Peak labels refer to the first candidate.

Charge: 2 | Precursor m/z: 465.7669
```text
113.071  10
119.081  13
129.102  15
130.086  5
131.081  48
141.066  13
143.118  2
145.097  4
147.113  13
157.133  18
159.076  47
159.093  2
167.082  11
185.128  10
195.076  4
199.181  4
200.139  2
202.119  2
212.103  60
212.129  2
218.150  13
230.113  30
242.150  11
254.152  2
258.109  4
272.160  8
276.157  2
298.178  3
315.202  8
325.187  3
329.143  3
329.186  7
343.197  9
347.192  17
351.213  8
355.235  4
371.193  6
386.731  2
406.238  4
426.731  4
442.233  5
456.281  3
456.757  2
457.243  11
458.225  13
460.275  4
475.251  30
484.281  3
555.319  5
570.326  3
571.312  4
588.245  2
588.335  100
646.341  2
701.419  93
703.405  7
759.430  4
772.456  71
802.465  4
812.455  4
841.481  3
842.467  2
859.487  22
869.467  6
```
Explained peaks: {"147.113": "y1+ +K", "218.150": "y2+ +A", "347.192": "y3+ +E", "475.251": "y4+ +Q", "588.335": "y5+ +L", "701.419": "y6+ +L", "351.213": "y6++", "772.456": "y7+ +A", "386.731": "y7++", "859.487": "y8+ +S", "159.076": "b2+ +AS", "230.113": "b3+ +A", "343.197": "b4+ +L", "456.281": "b5+ +L", "129.102": "y1-H2O+", "130.086": "y1-NH3+", "200.139": "y2-H2O+", "457.243": "y4-H2O+", "458.225": "y4-NH3+", "570.326": "y5-H2O+", "571.312": "y5-NH3+", "841.481": "y8-H2O+", "842.467": "y8-NH3+", "141.066": "b2-H2O+", "212.103": "b3-H2O+", "325.187": "b4-H2O+", "131.081": "a2+", "202.119": "a3+", "315.202": "a4+", "456.757": "parent-H2O++", "157.133": "int. AL-CO", "185.128": "int. AL", "242.150": "int. LQ", "254.152": "int. SAL-H2O", "258.109": "int. QE", "272.160": "int. SAL", "329.143": "int. QEA", "355.235": "int. LLQ", "371.193": "int. LQE", "442.233": "int. LQEA"}
Proposed sequence: ASALLQEAK
Certainty: almost certain
PTMs: none; Formula: C40H71N11O14; Matched intensity: 86%; Bond coverage: 8 of 8; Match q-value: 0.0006; Measured neutral mass: 929.519 Da; Order not shown by the fragments: none

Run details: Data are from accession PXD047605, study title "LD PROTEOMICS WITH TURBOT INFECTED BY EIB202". Material from Scophthalmus maximus was analysed. Experimental condition: material: liver lipid droplets; time: 48 hours post-injection; treatment: PBS injection (control). Proteins were proteolysed with trypsin. Instrument used: Q Exactive HF. Fragmentation used: HCD.